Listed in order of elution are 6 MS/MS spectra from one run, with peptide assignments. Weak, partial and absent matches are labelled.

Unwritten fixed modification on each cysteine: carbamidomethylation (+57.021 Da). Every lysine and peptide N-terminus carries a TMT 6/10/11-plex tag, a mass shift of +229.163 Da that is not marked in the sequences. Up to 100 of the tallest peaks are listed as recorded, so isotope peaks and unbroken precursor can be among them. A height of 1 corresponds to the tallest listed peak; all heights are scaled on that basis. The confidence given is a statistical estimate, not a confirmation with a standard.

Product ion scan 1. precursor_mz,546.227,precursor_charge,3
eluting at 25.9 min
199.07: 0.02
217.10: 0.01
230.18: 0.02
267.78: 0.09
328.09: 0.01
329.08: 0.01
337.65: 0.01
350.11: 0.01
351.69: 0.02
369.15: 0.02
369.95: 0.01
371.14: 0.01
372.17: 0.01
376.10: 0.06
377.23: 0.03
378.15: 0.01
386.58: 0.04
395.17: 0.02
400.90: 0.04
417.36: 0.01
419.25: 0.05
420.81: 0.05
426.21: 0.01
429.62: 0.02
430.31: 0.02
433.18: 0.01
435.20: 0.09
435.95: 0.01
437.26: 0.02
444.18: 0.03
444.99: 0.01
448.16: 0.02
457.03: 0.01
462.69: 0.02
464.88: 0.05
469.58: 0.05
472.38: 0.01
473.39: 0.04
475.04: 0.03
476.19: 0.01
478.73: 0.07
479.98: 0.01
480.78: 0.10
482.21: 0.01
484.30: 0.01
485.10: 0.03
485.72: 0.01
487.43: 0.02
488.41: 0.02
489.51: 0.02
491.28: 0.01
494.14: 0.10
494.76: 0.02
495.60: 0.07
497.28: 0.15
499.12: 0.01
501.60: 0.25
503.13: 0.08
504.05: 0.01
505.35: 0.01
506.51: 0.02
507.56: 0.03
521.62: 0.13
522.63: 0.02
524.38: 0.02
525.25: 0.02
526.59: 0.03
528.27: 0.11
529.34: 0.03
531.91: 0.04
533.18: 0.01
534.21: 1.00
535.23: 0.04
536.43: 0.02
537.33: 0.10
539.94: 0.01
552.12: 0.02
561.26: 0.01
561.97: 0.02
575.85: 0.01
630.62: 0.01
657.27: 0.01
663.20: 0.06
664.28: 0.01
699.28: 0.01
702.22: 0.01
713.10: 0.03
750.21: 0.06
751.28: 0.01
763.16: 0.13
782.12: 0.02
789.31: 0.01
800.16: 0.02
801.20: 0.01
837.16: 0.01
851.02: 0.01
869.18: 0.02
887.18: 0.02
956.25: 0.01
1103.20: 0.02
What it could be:
  SDS[Phospho]GGSSSEPFDR: toss-up
  S[Phospho]DSGGSSSEPFDR: toss-up
The peaks do not settle the modification site.
Protein's organism: Homo sapiens | Observed mass: 1635.659 Da
Peak annotations for the first candidate: 267.78 = y4 2+, 435.20 = b7-H2O 2+, 444.18 = b7 2+, 462.69 = y8 2+, 478.73 = b8-H2O 2+, 503.13 = b9-H3PO4 2+, 534.21 = y4, 535.23 = y4 isotope, 663.20 = y5, 664.28 = y5 isotope, 713.10 = b5, 750.21 = y6, 751.28 = y6 isotope, 800.16 = b6, 801.20 = b6 isotope, 887.18 = b7, 1103.20 = b9

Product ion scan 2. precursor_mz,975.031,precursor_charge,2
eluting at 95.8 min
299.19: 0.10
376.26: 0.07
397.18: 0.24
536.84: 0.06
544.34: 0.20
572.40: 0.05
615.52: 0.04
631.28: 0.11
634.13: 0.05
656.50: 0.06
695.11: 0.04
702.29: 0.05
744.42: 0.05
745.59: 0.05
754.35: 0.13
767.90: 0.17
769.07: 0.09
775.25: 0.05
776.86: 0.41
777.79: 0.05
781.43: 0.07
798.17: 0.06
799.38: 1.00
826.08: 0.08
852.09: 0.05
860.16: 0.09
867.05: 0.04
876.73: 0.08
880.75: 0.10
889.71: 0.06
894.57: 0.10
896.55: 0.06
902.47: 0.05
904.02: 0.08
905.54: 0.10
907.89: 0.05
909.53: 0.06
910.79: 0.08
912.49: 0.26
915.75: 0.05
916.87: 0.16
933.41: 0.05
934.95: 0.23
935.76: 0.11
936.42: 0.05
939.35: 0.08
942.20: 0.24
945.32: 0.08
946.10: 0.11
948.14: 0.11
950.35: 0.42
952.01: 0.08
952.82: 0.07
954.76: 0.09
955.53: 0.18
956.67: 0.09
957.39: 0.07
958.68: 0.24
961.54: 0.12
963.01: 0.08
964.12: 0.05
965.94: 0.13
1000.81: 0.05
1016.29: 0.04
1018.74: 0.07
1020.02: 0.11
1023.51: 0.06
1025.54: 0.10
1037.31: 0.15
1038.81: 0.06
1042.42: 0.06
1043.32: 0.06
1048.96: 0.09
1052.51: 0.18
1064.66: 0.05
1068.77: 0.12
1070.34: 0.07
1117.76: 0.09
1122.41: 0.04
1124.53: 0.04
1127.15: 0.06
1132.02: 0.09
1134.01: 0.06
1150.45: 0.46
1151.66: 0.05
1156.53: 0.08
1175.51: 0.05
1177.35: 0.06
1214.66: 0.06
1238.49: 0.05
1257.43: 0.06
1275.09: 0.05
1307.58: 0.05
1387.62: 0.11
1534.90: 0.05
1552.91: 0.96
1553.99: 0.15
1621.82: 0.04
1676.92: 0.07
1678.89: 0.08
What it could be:
  S[Phospho]PPTTMLLPASPAK: very likely
Backbone bonds with an ion: 9 of 13 | Protein's organism: Homo sapiens | Observed mass: 1948.047 Da
Peak annotations: 376.26 = y1, 397.18 = b1, 544.34 = y3, 631.28 = y4, 695.11 = b5-H3PO4, 702.29 = y5, 767.90 = y13-H2O 2+, 775.25 = b5-H2O, 776.86 = y13 2+, 781.43 = y6-H2O, 799.38 = y6, 894.57 = y7-H2O, 912.49 = y7, 939.35 = b7-H3PO4, 965.94 = prec-H2O 2+, 1025.54 = y8, 1037.31 = b7, 1052.51 = b8-H3PO4, 1150.45 = b8, 1156.53 = y9, 1307.58 = b11-H3PO4, 1387.62 = b11-H2O, 1534.90 = y13-H2O, 1552.91 = y13, 1553.99 = y13 isotope

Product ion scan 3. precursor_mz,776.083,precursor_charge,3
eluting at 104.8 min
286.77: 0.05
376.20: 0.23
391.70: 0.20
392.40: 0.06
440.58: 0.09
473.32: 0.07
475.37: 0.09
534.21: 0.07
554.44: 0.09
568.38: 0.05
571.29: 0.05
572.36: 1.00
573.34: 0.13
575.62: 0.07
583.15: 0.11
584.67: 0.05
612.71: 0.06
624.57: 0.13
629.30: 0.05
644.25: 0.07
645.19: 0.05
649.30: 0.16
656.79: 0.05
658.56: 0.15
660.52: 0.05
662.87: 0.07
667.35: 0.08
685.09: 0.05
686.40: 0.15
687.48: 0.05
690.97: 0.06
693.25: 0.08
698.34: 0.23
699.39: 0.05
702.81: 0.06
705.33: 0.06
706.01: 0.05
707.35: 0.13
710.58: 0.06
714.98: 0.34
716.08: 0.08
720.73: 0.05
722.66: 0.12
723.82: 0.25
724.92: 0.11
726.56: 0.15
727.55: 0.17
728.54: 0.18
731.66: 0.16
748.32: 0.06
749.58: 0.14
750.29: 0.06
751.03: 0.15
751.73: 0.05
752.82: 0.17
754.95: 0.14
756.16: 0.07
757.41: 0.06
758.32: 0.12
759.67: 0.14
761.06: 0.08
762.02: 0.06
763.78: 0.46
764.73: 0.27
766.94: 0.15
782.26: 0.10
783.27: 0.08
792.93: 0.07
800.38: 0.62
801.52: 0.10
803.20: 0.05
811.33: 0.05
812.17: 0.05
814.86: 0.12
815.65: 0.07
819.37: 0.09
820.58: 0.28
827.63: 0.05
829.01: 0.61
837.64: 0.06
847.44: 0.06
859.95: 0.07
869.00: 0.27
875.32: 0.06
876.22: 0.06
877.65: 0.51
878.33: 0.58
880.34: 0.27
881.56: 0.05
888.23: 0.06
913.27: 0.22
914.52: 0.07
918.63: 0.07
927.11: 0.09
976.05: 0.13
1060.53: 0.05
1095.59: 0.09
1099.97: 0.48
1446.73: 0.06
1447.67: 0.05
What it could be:
  RLS[Phospho]VDGPMTFLGGNPVK: near certain
Backbone bonds with an ion: 9 of 16 | Protein's organism: Homo sapiens | Observed mass: 2325.227 Da
Peak annotations: 286.77 = y3 2+, 376.20 = y1, 391.70 = b5-H3PO4 2+, 440.58 = b5 2+, 475.37 = y2, 534.21 = b8-H3PO4 2+, 568.38 = b3-H3PO4, 572.36 = y3, 573.34 = y3 isotope, 583.15 = b8 2+, 584.67 = b9-H3PO4 2+, 649.30 = b3-NH3, 658.56 = b10-H3PO4 2+, 667.35 = b4-H3PO4, 686.40 = y4, 687.48 = y4 isotope, 698.34 = b10-H2O 2+, 707.35 = b10 2+, 714.98 = b11-H3PO4 2+, 723.82 = y12 2+, 748.32 = b4-NH3, 754.95 = b11-H2O 2+, 763.78 = b11 2+, 800.38 = y6, 801.52 = y6 isotope, 829.01 = b14-H3PO4 2+, 869.00 = b14-H2O 2+, 878.33 = b14 2+, 880.34 = b5, 927.11 = b16-H3PO4 2+, 976.05 = b16 2+, 1060.53 = y8, 1446.73 = y12, 1447.67 = y12 isotope

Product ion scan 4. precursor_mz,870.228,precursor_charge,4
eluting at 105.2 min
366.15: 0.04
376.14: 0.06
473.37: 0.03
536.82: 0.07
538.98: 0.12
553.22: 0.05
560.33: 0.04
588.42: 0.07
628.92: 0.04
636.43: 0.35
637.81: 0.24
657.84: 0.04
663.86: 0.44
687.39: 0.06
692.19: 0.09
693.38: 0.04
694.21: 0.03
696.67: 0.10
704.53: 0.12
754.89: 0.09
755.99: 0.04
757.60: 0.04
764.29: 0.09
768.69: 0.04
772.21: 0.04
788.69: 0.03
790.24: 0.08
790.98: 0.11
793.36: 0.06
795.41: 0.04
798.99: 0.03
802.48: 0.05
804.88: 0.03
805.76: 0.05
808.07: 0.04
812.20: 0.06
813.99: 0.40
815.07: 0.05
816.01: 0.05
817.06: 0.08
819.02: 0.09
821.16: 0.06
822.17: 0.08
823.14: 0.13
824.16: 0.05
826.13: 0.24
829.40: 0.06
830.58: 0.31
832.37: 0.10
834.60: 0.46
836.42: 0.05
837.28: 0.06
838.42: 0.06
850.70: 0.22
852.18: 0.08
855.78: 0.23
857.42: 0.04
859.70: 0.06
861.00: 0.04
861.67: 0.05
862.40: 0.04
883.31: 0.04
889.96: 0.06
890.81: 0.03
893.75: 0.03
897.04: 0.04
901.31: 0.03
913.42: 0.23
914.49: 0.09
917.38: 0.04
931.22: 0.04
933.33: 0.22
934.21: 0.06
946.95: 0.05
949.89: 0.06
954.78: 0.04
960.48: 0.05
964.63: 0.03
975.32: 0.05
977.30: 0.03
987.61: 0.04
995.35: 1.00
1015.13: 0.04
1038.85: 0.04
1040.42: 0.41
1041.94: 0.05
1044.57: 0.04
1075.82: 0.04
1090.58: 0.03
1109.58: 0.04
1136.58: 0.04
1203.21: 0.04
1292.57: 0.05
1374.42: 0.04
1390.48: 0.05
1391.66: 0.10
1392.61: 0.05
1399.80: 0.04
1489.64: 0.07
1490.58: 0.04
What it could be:
  SVFETS[Phospho]LDSDVPLQAATHKPEVIVK: likely
  SVFET[Phospho]SLDSDVPLQAATHKPEVIVK: long shot
  SVFETSLDS[Phospho]DVPLQAATHKPEVIVK: long shot
  S[Phospho]VFETSLDSDVPLQAATHKPEVIVK: long shot
The peaks do not settle the modification site.
Protein's organism: Homo sapiens | Observed mass: 3476.883 Da
Peak annotations for the first candidate: 376.14 = y1, 588.42 = y3, 663.86 = y14 3+, 687.39 = y4, 692.19 = b4, 693.38 = b4 isotope, 704.53 = y8 2+, 754.89 = y9 2+, 764.29 = y17 3+, 790.98 = y10 2+, 793.36 = b5, 826.13 = y11 2+, 850.70 = b13 2+, 855.78 = b19 3+ or b20-H3PO4 3+, 862.40 = b6-H3PO4, 913.42 = y6, 960.48 = b6, 995.35 = y14 2+, 1090.58 = b8-H3PO4, 1203.21 = y18 2+, 1292.57 = b10-H3PO4, 1390.48 = b10, 1391.66 = b11-H3PO4, 1392.61 = b11-H3PO4 isotope, 1489.64 = b11, 1490.58 = b11 isotope

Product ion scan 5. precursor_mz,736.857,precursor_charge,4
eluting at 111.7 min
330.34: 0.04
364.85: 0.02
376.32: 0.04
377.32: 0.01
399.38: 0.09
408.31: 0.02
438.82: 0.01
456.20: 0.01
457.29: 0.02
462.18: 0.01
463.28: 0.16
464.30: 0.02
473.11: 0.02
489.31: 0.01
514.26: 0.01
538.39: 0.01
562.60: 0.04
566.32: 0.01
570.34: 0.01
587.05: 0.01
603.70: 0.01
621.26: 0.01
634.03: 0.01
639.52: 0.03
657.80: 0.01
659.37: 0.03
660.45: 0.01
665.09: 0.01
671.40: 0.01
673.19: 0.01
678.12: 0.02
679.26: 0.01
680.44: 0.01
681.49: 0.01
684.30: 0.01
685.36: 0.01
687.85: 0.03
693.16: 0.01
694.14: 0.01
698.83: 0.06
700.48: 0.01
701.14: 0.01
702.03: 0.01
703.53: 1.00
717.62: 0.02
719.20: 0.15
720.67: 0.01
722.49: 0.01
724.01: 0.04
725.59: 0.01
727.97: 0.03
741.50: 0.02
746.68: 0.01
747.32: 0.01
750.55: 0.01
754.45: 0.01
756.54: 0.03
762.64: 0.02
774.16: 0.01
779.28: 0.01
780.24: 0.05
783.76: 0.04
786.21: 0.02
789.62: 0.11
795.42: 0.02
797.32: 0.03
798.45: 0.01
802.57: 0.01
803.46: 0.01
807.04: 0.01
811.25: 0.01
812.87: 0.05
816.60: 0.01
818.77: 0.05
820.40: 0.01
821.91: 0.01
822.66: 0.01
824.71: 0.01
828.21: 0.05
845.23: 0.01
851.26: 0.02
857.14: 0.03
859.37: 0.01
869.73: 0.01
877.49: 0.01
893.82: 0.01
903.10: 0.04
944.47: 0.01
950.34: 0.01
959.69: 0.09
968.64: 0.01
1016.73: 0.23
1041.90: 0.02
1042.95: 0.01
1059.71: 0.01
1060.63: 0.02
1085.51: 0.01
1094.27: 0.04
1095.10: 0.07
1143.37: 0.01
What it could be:
  LDFLPEMMVDHCSLNSS[Phospho]PVSK: very likely
  LDFLPEMMVDHCSLNS[Phospho]SPVSK: long shot
The peaks do not settle the modification site.
Backbone bonds with an ion: 5 of 20 | Protein's organism: Homo sapiens | Observed mass: 2943.399 Da
Peak annotations for the first candidate: 330.34 = y4 2+, 364.85 = y5-H3PO4 2+, 376.32 = y1, 377.32 = y1 isotope, 399.38 = b5-H2O 2+, 463.28 = y2, 464.30 = y2 isotope, 659.37 = y4, 660.45 = y4 isotope, 903.10 = b13 2+, 959.69 = b14 2+, 1016.73 = b15 2+ or y16-H3PO4 2+

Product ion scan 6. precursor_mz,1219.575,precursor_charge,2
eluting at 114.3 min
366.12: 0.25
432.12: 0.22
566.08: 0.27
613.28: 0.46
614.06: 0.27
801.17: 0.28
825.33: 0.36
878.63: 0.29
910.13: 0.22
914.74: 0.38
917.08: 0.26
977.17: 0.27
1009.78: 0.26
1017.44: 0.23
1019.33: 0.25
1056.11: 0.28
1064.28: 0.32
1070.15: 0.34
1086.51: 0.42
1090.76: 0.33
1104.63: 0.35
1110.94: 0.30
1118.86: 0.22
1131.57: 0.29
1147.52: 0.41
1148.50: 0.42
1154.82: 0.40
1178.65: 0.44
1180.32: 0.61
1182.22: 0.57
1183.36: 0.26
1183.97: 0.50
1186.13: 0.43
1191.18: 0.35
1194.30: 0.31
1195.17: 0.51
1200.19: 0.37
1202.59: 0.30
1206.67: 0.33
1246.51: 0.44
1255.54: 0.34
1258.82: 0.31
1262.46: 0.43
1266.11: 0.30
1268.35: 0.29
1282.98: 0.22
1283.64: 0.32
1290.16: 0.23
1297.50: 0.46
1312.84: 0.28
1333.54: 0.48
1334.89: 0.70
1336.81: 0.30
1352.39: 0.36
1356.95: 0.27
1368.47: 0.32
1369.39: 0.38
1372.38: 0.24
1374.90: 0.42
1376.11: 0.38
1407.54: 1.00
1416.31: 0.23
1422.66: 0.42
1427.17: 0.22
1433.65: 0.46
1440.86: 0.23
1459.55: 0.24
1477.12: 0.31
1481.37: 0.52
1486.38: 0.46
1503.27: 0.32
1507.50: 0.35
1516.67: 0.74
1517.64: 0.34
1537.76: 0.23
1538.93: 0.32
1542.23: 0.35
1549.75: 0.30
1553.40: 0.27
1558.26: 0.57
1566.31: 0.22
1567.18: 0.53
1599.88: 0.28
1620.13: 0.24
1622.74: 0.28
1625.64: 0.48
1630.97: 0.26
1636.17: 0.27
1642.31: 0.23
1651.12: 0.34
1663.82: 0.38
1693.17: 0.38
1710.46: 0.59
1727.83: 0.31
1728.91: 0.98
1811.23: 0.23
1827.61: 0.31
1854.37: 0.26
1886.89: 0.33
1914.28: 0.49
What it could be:
  SNIS[Phospho]PNFNFMGQLLDFER: very likely
Backbone bonds with an ion: 6 of 17 | Observed mass: 2437.135 Da
Peak annotations: 566.08 = y4, 613.28 = b4-H3PO4, 1255.54 = y10, 1369.39 = y11, 1516.67 = y12, 1517.64 = y12 isotope, 1630.97 = y13, 1727.83 = y14

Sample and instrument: The sample is from Homo sapiens. Recorded for this sample: strain: HEK293T; material: cells; extract: phosphopeptide enrichment (Fe-NTA); fraction: 1. Enzyme used for proteolysis: trypsin. Note that the data were acquired on Orbitrap Fusion Lumos with CID fragmentation. Expect fragment mass errors of up to 0.5 m/z.